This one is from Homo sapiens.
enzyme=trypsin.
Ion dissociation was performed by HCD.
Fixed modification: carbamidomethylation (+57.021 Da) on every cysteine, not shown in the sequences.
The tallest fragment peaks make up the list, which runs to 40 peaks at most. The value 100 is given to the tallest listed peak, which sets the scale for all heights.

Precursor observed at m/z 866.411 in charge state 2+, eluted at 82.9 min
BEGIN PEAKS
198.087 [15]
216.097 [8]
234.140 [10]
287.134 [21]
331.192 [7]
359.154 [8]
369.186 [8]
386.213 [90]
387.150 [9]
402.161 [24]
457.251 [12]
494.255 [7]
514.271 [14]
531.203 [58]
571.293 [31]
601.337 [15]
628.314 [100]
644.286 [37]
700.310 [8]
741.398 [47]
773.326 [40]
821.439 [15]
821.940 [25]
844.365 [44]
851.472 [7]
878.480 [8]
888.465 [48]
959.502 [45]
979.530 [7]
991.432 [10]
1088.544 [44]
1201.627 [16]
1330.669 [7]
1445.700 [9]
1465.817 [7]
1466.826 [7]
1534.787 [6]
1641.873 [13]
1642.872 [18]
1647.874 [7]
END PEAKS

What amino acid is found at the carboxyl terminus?
Arginine, written R.

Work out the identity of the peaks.
386.213 (y4) | 457.251 (y5 +A) | 514.271 (y6 +G) | 571.293 (y7 +G) | 628.314 (y8 +G) | 741.398 (y9 +L) | 888.465 (y10 +F) | 959.502 (y11 +A) | 1088.544 (y12 +E) | 1201.627 (y13 +L) | 1330.669 (y14 +E) | 1445.700 (y15 +D) | 216.097 (b2 +(+43.01)-TA) | 287.134 (b3 +A) | 402.161 (b4 +D) | 531.203 (b5 +E) | 644.286 (b6 +L) | 773.326 (b7 +E) | 844.365 (b8 +A) | 991.432 (b9 +F) | 369.186 (y4-NH3) | 198.087 (b2-H2O) | 387.150 (internal AADE)

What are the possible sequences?
(+43.01)-TAADELEAFLGGGAPGGR
Posterior probability: 0.99
Other contenders: n/a

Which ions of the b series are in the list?
b2, b3, b4, b5, b6, b7, b8 and b9.

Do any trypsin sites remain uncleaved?
Missed sites: 0.